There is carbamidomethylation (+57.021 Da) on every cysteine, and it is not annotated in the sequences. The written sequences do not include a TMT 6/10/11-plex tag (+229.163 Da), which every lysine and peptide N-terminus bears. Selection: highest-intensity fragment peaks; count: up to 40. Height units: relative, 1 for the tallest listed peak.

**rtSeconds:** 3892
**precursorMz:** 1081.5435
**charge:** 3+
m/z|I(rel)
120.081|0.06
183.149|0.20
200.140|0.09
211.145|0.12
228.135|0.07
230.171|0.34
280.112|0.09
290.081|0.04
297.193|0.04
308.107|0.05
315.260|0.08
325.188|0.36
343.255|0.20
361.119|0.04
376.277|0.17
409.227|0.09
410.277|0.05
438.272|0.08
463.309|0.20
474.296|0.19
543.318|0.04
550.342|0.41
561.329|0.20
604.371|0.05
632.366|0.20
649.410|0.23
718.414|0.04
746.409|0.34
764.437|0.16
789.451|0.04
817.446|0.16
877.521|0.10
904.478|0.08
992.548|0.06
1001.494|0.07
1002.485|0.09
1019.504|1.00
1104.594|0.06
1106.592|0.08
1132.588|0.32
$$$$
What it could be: {"LMSANASDLPLNIECFMNDLDVSSK": "99%"}
Error: +0.4 ppm | Matched intensity: 97% | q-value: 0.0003 | From protein: Heat shock 70 kDa protein 4L (Hspa4l, F7F2F3) | Position in protein: 455-479 | Precursor neutral mass: 3241.609 Da | Order taken from the database: P10-M17
Peak assignments:
120.081	immonium F
183.149	int. LP-CO
200.140	int. LN-CO
211.145	int. LP
228.135	int. LN
230.171	tag ion
280.112	int. CF-CO
290.081	int. EC
308.107	int. CF
315.260	a(1)
325.188	int. PLN
343.255	b(1)
361.119	int. MND
376.277	y(1)
438.272	int. LPLN
463.309	y(2)
474.296	b(2)
543.318	b(3)-H2O
550.342	y(3)
561.329	b(3)
604.371	a(4)
632.366	b(4)
649.410	y(4)
718.414	a(5)
746.409	b(5)
764.437	y(5)
789.451	a(6)
817.446	b(6)
877.521	y(6)
904.478	b(7)
992.548	y(7)
1001.494	b(8)-H2O
1002.485	b(8)-NH3
1019.504	b(8)
1104.594	a(9)
1106.592	y(8)
1132.588	b(9)

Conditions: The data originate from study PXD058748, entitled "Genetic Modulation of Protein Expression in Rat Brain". The sample material stems from Rattus norvegicus. Recorded for this sample: material: whole brain. Cleaved with trypsin. Recorded with HCD fragmentation (instrument: Orbitrap Fusion).